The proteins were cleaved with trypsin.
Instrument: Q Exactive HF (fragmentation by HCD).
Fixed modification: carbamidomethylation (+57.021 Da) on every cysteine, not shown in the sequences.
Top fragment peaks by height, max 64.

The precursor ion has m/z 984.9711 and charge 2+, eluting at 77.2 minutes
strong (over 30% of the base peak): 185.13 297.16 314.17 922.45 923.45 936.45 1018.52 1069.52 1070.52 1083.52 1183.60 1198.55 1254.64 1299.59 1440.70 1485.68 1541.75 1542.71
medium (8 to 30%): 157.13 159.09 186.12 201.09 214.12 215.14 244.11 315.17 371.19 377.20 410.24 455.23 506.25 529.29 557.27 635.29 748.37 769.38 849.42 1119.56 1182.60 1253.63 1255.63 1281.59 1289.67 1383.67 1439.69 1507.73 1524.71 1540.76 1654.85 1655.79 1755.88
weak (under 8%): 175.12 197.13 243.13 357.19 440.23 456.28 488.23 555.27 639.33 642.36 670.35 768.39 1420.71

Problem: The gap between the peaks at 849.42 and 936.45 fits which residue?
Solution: The peaks are 87.03 apart, matching serine (S) with residue mass 87.03.

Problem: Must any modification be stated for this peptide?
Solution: No.

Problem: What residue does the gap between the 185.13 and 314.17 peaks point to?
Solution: The peaks are 129.04 apart, matching glutamate (E) with residue mass 129.04.

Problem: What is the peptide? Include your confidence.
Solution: LAELGWTDFSTLEETEK
Est. probability: 0.99

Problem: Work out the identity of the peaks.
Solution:
y11 1299.59
b3 314.17
b2 185.13
y10 1198.55
y12 1485.68
y8 936.45
y9 1083.52
y5 635.29
a2 157.13
W immonium 159.09
y14 1655.79
y4 506.25
y7 849.42
y6 748.37
y3 377.20
internal-AE 201.09
internal-AELG 371.19
internal-TL 215.14
y11-H2O 1281.59
internal-GW 244.11
internal-TL-H2O 197.13
b6 670.35
internal-LGW 357.19
internal-EL 243.13
a6 642.36
y4-H2O 488.23
Likely interfering peptide: NVTITGEALFPGEYAMVR (2+, m/z 984.50): y1 175.12, b2 214.12, b3 315.17, y5 639.33, y8 922.45, y9 1069.52, y10 1182.60, y11 1253.63, y13 1439.69